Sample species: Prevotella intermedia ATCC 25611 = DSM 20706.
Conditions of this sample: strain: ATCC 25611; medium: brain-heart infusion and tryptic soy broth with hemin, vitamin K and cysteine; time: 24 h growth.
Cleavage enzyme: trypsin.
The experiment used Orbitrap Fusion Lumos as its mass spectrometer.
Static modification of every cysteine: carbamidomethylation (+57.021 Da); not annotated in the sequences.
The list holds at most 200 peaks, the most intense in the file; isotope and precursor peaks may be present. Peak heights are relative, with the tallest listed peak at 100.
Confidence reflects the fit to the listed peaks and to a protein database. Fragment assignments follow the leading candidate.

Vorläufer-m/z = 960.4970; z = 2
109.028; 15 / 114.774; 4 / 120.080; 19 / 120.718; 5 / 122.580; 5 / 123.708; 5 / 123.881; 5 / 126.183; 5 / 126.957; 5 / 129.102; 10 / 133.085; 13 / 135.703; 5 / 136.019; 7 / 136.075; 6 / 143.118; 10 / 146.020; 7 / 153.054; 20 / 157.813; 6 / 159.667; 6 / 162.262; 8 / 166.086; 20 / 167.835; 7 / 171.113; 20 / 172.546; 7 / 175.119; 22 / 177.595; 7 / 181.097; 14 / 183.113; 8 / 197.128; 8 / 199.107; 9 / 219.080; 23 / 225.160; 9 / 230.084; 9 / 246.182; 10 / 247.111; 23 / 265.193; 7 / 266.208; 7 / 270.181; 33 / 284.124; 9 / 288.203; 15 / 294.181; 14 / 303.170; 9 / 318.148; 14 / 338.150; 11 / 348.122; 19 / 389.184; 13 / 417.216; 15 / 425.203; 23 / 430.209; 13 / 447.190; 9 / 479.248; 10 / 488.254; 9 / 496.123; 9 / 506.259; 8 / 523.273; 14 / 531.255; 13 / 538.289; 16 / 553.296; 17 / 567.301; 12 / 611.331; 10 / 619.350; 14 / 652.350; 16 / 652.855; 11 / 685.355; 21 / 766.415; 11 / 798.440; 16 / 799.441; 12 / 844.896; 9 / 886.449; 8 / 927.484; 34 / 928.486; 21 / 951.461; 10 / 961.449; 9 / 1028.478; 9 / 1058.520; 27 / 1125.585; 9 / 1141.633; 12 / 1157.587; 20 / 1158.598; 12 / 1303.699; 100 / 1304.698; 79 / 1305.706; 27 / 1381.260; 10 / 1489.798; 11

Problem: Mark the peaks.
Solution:
246.182  y2 +VK
506.259  y4 +EM
619.350  y5 +I
766.415  y6 +F
1303.699  y11
652.350  y11^2
171.113  b2 +GI
270.181  b3 +V
417.216  b4 +M[Oxidation]
488.254  b5 +A
129.102  y1-18
553.296  b6-64
143.118  a2
318.148  int VM[Oxidation]A
348.122  int M[Oxidation]AE
425.203  int EPPT
447.190  int VM[Oxidation]AE
538.289  int PPTEL
685.355  int PPTELF
120.080  immonium F
652.855  y11^2 iso1
1304.698  y11 iso1
1305.706  y11 iso2

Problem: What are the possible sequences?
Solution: GIVM[Oxidation]AEPPTELFIEMVK [high, 99%]

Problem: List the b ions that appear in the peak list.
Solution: b2, b3, b4 and b5.

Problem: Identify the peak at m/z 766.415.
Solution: That peak, m/z 766.415, is y6: the last 6 residues (FIEMVK), charge 1+.

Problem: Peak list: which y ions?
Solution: y2, y4, y5, y6 and y11.